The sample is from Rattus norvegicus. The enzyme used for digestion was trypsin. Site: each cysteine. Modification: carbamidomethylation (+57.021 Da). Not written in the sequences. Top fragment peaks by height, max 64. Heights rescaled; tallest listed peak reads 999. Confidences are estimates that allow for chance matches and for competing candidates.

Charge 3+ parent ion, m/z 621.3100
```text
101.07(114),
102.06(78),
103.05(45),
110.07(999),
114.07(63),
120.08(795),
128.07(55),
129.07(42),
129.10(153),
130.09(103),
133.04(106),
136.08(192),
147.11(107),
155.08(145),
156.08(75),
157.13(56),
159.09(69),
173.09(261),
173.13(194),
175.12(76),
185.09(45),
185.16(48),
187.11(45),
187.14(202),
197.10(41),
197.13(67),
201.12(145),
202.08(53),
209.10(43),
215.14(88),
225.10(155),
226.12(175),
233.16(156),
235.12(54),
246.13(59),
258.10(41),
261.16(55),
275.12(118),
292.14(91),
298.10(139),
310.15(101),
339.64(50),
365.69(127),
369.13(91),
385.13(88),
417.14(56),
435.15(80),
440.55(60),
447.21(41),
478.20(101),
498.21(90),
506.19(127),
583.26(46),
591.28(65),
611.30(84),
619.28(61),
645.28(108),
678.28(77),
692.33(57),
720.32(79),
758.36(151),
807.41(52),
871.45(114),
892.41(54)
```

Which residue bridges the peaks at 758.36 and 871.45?
Gap of 113.09 observed, consistent with residue mass 113.08 for leucine or isoleucine (L/I).

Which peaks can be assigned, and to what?
110.07 H immonium, 120.08 F immonium, 133.04 C(cam) immonium, 155.08 y2-H2O, 173.09 y2, 233.16 a2, 261.16 b2, 292.14 y3-H2O, 310.15 y3, 339.64 y6 2+, 369.13 internal-ACH, 385.13 internal-SHC, 435.15 internal-CHH, 447.21 y4, 498.21 internal-LSHC, 506.19 internal-ACHH, 645.28 b5, 678.28 y6, 758.36 b6, 871.45 b7, 892.41 y8

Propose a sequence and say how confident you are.
FLSHCLLVTLACHHPG
Chance of being right: 0.99

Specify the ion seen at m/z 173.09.
That peak, m/z 173.09, is y2: the last 2 residues (PG), charge 1+.

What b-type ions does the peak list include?
b2, b5, b6 and b7.

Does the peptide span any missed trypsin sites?
There are none.